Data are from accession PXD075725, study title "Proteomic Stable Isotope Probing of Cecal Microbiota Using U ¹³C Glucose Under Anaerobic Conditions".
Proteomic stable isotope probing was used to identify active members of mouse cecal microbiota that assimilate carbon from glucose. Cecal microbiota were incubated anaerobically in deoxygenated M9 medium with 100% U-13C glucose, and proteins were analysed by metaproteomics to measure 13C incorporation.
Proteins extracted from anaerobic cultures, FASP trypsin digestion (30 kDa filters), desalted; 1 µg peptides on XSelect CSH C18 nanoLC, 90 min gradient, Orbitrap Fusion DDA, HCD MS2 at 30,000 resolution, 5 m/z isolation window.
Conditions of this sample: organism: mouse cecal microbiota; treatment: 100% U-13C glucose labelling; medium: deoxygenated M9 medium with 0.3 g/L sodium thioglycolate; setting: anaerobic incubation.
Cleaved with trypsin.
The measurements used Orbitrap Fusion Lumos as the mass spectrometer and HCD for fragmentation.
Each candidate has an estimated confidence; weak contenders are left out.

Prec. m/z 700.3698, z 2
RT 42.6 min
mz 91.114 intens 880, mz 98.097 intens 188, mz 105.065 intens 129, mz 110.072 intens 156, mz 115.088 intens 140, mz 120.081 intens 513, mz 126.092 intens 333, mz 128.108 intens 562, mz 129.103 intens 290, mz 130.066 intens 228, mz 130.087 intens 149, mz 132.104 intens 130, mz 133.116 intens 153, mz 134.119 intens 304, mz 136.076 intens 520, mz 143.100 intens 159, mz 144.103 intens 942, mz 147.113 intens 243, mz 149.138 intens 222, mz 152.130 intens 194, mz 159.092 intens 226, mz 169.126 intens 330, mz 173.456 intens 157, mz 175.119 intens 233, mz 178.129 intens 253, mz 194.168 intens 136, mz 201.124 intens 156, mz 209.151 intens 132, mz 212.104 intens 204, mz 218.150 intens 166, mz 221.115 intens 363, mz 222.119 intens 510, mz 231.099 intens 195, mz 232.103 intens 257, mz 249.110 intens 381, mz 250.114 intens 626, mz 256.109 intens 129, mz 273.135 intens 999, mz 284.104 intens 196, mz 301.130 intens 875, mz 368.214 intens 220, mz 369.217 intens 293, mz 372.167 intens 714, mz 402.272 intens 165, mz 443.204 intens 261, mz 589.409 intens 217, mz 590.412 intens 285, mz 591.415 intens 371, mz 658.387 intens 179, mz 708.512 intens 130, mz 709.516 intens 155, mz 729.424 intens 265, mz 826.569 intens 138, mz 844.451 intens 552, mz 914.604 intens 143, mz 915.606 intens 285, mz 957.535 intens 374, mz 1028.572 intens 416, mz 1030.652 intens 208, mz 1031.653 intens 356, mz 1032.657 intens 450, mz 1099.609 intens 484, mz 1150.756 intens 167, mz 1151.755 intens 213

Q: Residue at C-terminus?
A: Lysine, symbol K.

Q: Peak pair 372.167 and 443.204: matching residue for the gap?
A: The observed gap, 71.037, agrees with the residue mass of alanine (A), 71.037.

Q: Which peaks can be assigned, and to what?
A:
147.113 → y1 +K
402.272 → y4 +GVV
658.387 → y7 +GAQ
729.424 → y8 +A
844.451 → y9 +D
957.535 → y10 +I
1028.572 → y11 +A
1099.609 → y12 +A
301.130 → b2 +NW
372.167 → b3 +A
443.204 → b4 +A
129.103 → y1-18
130.087 → y1-17
284.104 → b2-17
273.135 → a2
159.092 → imm W

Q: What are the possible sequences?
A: NWAAIDAGAQGVVK [99%]

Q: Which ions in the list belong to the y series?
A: y1, y4, y7, y8, y9, y10, y11 and y12.

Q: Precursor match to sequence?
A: Calculation gives m/z 700.3701, hence an error of -0.4 ppm.